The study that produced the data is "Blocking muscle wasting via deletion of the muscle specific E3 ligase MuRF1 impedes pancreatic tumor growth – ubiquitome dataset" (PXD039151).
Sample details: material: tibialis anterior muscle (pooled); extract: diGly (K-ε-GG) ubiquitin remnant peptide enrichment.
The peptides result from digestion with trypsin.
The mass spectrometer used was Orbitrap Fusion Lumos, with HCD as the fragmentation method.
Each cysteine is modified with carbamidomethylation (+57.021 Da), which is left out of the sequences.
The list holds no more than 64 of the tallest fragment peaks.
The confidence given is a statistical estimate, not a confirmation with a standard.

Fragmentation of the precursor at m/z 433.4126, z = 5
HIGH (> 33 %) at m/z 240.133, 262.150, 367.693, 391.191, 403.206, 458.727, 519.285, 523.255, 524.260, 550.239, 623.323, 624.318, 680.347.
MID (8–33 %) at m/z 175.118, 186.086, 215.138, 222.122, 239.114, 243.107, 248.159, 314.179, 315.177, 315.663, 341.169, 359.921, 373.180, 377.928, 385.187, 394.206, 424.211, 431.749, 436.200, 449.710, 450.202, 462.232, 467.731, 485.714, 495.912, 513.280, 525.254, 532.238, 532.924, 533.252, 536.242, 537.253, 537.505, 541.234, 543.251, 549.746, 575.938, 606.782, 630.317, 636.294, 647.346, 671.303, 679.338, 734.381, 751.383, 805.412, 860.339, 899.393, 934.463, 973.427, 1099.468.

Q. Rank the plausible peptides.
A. {"QKYEETHAELEASQKESR": 0.99}

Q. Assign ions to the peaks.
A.
* 175.118 = y1
* 262.150 = y2
* 391.191 = y3
* 519.285 = y4
* 647.346 = y5
* 734.381 = y6
* 367.693 = y6²⁺
* 805.412 = y7
* 403.206 = y7²⁺
* 934.463 = y8
* 467.731 = y8²⁺
* 624.318 = y11²⁺
* 462.232 = y12³⁺
* 495.912 = y13³⁺
* 636.294 = y16³⁺
* 373.180 = y3-H2O
* 630.317 = y5-NH3
* 315.663 = y5-NH3²⁺
* 394.206 = y7-H2O²⁺
* 458.727 = y8-H2O²⁺
* 240.133 = b2-NH3
* 532.238 = b4-NH3
* 899.393 = b7-NH3
* 485.714 = b8-NH3²⁺
* 1099.468 = b9-NH3
* 549.746 = b9-H2O²⁺
* 550.239 = b9-NH3²⁺
* 606.782 = b10-NH3²⁺
* 671.303 = b11-NH3²⁺
* 239.114 = int(TH)
Likely co-fragmented peptide: GGAGVGSMTK [z=2] - b3 186.086, b4 243.107, y2 248.159, y5 523.255, y7 679.338